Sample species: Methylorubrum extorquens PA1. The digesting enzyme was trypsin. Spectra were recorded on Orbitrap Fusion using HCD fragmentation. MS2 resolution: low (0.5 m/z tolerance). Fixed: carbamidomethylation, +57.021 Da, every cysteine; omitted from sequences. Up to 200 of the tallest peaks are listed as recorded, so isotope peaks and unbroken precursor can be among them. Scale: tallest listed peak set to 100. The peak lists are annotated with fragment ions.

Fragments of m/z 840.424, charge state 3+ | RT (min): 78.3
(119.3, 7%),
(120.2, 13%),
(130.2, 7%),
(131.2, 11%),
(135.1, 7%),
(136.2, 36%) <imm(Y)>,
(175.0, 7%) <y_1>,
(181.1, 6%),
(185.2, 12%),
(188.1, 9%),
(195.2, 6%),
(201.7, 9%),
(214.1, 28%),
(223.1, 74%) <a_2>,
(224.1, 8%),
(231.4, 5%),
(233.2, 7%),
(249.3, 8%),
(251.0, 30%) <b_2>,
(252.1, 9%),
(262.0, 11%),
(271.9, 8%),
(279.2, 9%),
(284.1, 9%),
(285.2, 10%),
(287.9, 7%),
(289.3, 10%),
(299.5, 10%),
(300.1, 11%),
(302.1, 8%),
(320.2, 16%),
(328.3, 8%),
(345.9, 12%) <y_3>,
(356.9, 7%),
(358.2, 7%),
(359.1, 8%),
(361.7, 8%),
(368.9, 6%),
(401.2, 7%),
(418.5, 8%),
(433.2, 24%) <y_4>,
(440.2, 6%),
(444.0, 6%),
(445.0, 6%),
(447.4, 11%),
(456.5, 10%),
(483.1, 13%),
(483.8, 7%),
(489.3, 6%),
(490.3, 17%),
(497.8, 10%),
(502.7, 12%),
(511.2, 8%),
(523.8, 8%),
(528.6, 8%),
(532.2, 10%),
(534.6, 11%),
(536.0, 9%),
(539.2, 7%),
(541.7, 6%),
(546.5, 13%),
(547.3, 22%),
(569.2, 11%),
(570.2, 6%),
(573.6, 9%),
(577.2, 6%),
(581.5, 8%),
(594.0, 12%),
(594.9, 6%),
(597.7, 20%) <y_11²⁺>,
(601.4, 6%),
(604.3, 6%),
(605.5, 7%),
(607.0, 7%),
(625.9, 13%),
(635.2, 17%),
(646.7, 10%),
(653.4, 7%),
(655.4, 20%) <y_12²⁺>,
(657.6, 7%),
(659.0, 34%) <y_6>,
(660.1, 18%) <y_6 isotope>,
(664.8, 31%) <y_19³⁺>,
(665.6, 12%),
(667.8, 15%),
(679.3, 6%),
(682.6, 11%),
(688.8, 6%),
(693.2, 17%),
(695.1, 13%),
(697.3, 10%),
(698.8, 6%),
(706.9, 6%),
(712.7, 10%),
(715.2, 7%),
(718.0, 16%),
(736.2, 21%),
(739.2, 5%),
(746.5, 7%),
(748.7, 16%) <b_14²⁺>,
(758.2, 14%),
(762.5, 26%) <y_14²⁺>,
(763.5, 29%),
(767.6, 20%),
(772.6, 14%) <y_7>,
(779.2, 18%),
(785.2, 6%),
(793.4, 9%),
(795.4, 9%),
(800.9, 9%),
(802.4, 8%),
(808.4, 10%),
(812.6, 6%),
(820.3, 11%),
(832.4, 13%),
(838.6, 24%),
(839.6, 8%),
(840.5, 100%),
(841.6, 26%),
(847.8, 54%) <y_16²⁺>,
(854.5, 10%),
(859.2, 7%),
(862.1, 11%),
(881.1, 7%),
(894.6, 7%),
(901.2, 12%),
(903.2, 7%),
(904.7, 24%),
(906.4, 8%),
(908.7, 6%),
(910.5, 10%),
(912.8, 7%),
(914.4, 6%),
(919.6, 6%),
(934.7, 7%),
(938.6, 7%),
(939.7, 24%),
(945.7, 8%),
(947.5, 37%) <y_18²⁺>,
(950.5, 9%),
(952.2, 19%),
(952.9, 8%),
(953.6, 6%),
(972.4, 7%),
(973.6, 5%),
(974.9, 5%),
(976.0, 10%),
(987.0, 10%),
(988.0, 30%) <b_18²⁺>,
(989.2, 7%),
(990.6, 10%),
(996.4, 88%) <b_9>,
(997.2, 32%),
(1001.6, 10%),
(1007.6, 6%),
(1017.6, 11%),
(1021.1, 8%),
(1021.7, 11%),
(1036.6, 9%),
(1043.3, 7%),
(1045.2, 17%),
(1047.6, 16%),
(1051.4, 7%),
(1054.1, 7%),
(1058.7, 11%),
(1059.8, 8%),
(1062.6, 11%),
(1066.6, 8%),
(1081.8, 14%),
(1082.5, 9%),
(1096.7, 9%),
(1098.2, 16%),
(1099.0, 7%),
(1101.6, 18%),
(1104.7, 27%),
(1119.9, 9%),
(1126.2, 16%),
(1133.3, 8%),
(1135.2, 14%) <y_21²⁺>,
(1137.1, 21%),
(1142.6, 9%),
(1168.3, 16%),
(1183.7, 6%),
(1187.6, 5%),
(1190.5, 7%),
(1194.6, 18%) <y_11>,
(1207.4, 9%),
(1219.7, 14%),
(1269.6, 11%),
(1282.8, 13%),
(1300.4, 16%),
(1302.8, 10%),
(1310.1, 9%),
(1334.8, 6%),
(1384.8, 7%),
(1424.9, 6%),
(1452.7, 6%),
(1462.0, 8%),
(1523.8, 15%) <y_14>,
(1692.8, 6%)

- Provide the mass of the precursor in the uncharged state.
  2518.250 Da, where the mass equals 3 times (m/z − 1.00728).

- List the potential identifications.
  {"SYYDPSLGLTIDNGNHLLLSGNR": "firm, 99%"}

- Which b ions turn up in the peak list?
  b2, b9, b14 and b18.

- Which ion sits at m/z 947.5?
  The ion y_18²⁺ accounts for m/z 947.5: the last 18 residues (SLGLTIDNGNHLLLSGNR), charge 2+.

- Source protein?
  Hydroxysqualene dehydroxylase HpnE (hpnE, A0AAX3WMP7), residues 43 to 65; number of other genes with the same peptide: 1.

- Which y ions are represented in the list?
  y1, y3, y4, y6, y7, y11, y12, y14, y16, y18, y19 and y21.